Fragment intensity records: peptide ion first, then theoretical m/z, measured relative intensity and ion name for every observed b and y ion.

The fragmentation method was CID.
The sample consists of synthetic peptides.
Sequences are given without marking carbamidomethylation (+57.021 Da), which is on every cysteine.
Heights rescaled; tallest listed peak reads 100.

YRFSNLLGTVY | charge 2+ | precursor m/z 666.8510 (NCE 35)
281.15: 39 <y2+>
320.17: 11 <b2+>
439.22: 22 <y4+>
447.75: 11 <b7++>
467.24: 6 <b3+>
526.78: 56 <b9++>
552.30: 22 <y5+>
554.27: 50 <b4+>
576.31: 100 <b10++>
781.40: 39 <b6+>
894.48: 100 <b7+>
951.50: 22 <b8+>
1013.53: 6 <y9+>
1052.55: 78 <b9+>
1151.62: 28 <b10+>

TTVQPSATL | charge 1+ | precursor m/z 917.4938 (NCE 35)
430.23: 3 <b4+>
488.27: 100 <y5+>
527.28: 1 <b5+>
614.31: 4 <b6+>
616.33: 19 <y6+>
685.35: 30 <b7+>
715.40: 6 <y7+>
786.40: 28 <b8+>

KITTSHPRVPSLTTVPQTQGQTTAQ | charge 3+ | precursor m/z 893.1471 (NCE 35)
605.29: 1 <y6+>
659.39: 3 <b12++>
668.37: 3 <b6+>
709.91: 3 <b13++>
733.35: 1 <y7+>
760.43: 6 <b14++>
809.97: 100 <b15++>
834.40: 2 <y8+>
858.49: 2 <b16++>
922.52: 6 <b17++>
973.05: 3 <b18++>
1005.53: 5 <y19++>
1037.08: 11 <b19++>
1059.51: 44 <y10+>
1065.59: 2 <b20++>
1129.62: 8 <b21++>
1158.57: 3 <y11+>
1180.14: 4 <b22++>
1218.63: 2 <y23++>
1230.66: 5 <b23++>
1266.18: 17 <b24++>
1275.17: 3 <y24++>

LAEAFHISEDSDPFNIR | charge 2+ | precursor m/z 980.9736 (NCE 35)
385.21: 1 <b4+>
646.37: 100 <y5+>
669.34: 18 <b6+>
715.34: 8 <y12++>
761.39: 2 <y6+>
782.42: 26 <b7+>
788.87: 4 <y13++>
824.39: 6 <y14++>
848.43: 13 <y7+>
869.45: 5 <b8+>
888.91: 4 <y15++>
924.43: 2 <y16++>
963.45: 11 <y8+>
998.49: 3 <b9+>
1092.50: 6 <y9+>
1113.52: 12 <b10+>
1179.53: 47 <y10+>
1200.55: 2 <b11+>
1292.61: 20 <y11+>
1315.58: 54 <b12+>
1429.67: 12 <y12+>
1576.74: 2 <y13+>
1786.83: 2 <b16+>

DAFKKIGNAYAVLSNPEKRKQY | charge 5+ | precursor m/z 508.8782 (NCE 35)
187.07: 3 <b2+>
316.85: 4 <y7+++>
334.14: 6 <b3+>
354.86: 2 <y8+++>
361.72: 22 <y5++>
370.20: 1 <b10+++>
383.87: 10 <y9+++>
421.57: 34 <y10+++>
438.23: 1 <y3+>
454.59: 16 <y11+++>
462.23: 3 <b4+>
464.59: 4 <b13+++>
473.26: 11 <b9++>
474.77: 52 <y7++>
478.27: 2 <y12+++>
493.60: 6 <b14+++>
531.79: 21 <y8++>
532.62: 20 <y13+++>
554.79: 8 <b10++>
563.97: 1 <b16+++>
575.30: 97 <y9++>
590.33: 49 <b5+>
606.98: 4 <b17+++>
613.32: 1 <y16+++>
631.85: 82 <y10++>
639.85: 100 <b12++>
651.02: 1 <y17+++>
681.38: 23 <y11++>
696.39: 16 <b13++>
703.41: 2 <b6+>
716.90: 13 <y12++>
722.43: 2 <y5+>
739.90: 2 <b14++>
760.44: 1 <b7+>
796.93: 6 <b15++>
798.43: 2 <y13++>
945.52: 6 <b9+>

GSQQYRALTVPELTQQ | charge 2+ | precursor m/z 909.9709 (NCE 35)
489.27: 1 <y4+>
715.36: 88 <y6+>
791.38: 1 <b7+>
814.43: 5 <y7+>
836.94: 2 <b15++>
1005.51: 6 <b9+>
1104.58: 100 <b10+>
1443.76: 2 <b13+>
1544.81: 1 <b14+>

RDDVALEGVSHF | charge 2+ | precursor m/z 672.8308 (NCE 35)
272.14: 6 <b2+>
303.15: 26 <y2+>
387.16: 29 <b3+>
390.18: 29 <y3+>
394.70: 3 <y7++>
400.20: 2 <b7++>
428.71: 5 <b8++>
478.25: 2 <b9++>
486.23: 10 <b4+>
489.25: 8 <y4+>
521.76: 9 <b10++>
537.27: 4 <y10++>
546.27: 38 <y5+>
557.27: 19 <b5+>
590.29: 86 <b11++>
594.78: 4 <y11++>
788.39: 8 <y7+>
799.39: 61 <b7+>
856.42: 24 <b8+>
859.43: 10 <y8+>
955.48: 100 <b9+>
958.50: 25 <y9+>
1042.52: 90 <b10+>
1073.53: 5 <y10+>
1179.58: 2 <b11+>
1188.55: 2 <y11+>

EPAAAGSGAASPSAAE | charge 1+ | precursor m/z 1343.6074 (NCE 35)
440.21: 1 <b5+>
474.22: 48 <y5+>
497.24: 1 <b6+>
561.25: 38 <y6+>
584.27: 2 <b7+>
632.29: 10 <y7+>
641.29: 4 <b8+>
703.33: 7 <y8+>
712.33: 21 <b9+>
760.35: 26 <y9+>
783.36: 45 <b10+>
847.38: 15 <y10+>
870.40: 96 <b11+>
904.40: 51 <y11+>
967.45: 5 <b12+>
975.44: 32 <y12+>
1046.47: 27 <y13+>
1054.48: 13 <b13+>
1117.51: 13 <y14+>
1125.52: 59 <b14+>
1196.55: 100 <b15+>
1214.56: 5 <y15+>

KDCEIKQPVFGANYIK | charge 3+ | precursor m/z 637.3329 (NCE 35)
244.13: 2 <b2+>
260.20: 2 <y2+>
387.69: 2 <b6++>
404.16: 2 <b3+>
406.72: 2 <y7++>
423.26: 2 <y3+>
451.72: 17 <b7++>
456.25: 2 <y8++>
500.25: 5 <b8++>
504.78: 34 <y9++>
533.20: 6 <b4+>
537.30: 5 <y4+>
549.78: 29 <b9++>
568.81: 3 <y10++>
608.34: 5 <y5+>
623.32: 13 <b10++>
646.29: 22 <b5+>
651.83: 1 <b11++>
665.36: 37 <y6+>
687.35: 2 <b12++>
689.40: 9 <y12++>
744.37: 10 <b13++>
753.92: 3 <y13++>
774.38: 53 <b6+>
812.43: 100 <y7+>
825.90: 14 <b14++>
833.93: 13 <y14++>
882.44: 21 <b15++>
891.45: 58 <y15++>
902.44: 23 <b7+>
911.50: 10 <y8+>
1008.55: 67 <y9+>
1098.56: 2 <b9+>
1136.61: 3 <y10+>

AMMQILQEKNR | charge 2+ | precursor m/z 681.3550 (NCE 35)
203.08: 3 <b2+>
289.16: 19 <y2+>
334.13: 5 <b3+>
417.26: 26 <y3+>
450.77: 4 <y7++>
462.18: 13 <b4+>
514.80: 18 <y8++>
537.28: 1 <b9++>
546.30: 33 <y4+>
575.27: 21 <b5+>
580.32: 57 <y9++>
594.30: 2 <b10++>
645.84: 20 <y10++>
674.36: 42 <y5+>
688.35: 7 <b6+>
787.44: 100 <y6+>
816.41: 5 <b7+>
900.53: 52 <y7+>
945.45: 13 <b8+>
1028.58: 19 <y8+>
1073.55: 3 <b9+>
1159.63: 12 <y9+>
1187.59: 8 <b10+>

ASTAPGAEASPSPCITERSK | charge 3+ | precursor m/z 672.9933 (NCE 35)
331.16: 5 <b4+>
587.80: 2 <y10++>
620.34: 3 <y5+>
631.31: 2 <y11++>
666.83: 2 <y12++>
731.35: 4 <y13++>
766.87: 1 <y14++>
795.38: 3 <y15++>
843.91: 100 <y16++>
879.43: 4 <y17++>
929.95: 7 <y18++>

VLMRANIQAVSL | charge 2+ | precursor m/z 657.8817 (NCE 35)
213.16: 3 <b2+>
219.13: 19 <y2+>
318.20: 5 <y3+>
343.19: 3 <b6++>
389.24: 4 <y4+>
399.74: 6 <b7++>
463.77: 8 <b8++>
486.29: 4 <y9++>
499.28: 98 <b9++>
500.30: 7 <b4+>
517.30: 12 <y5+>
548.82: 99 <b10++>
551.81: 4 <y10++>
571.34: 6 <b5+>
592.33: 100 <b11++>
608.35: 10 <y11++>
630.38: 43 <y6+>
685.38: 3 <b6+>
744.43: 2 <y7+>
798.47: 19 <b7+>
815.46: 3 <y8+>
926.52: 16 <b8+>
971.56: 2 <y9+>
997.56: 21 <b9+>
1096.63: 33 <b10+>
1102.60: 2 <y10+>
1183.66: 2 <b11+>

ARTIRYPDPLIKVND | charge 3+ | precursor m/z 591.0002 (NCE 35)
475.25: 2 <y4+>
487.26: 100 <b8++>
648.87: 6 <b11++>
712.92: 8 <b12++>
761.44: 2 <b6+>
762.46: 6 <b13++>
798.47: 21 <y7+>
973.52: 1 <b8+>